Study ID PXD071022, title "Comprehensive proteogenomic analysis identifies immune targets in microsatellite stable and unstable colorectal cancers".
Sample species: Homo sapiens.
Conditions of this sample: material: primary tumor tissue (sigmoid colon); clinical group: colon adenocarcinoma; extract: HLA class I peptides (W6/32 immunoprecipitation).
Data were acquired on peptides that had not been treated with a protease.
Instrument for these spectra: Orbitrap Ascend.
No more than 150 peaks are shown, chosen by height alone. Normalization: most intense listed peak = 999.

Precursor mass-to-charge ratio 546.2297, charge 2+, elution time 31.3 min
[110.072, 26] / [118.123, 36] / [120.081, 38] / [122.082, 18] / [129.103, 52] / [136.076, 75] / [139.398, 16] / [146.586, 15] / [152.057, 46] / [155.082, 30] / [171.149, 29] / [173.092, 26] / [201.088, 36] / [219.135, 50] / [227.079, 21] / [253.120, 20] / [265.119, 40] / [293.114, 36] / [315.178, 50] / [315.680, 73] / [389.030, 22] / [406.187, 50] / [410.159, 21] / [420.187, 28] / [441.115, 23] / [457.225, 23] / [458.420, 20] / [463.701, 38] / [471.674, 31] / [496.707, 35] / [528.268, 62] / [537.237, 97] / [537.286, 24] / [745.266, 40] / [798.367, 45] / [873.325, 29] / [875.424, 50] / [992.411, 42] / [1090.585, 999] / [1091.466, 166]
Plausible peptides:
  AEMHM[Oxidation]EQSL (confidence 50%)
  AEM[Oxidation]HMEQSL (confidence 40%)
Positional isomers that this scan does not fully resolve.
Protein match: Sickle tail protein homolog (KIAA1217, Q5T5P2); Location: 442-450
Fragment matches under the best match: 110.072 imm(H), 173.092 a2+, 201.088 b2+, 219.135 y2+, 471.674 b8-H2O++, 745.266 b6+, 873.325 b7+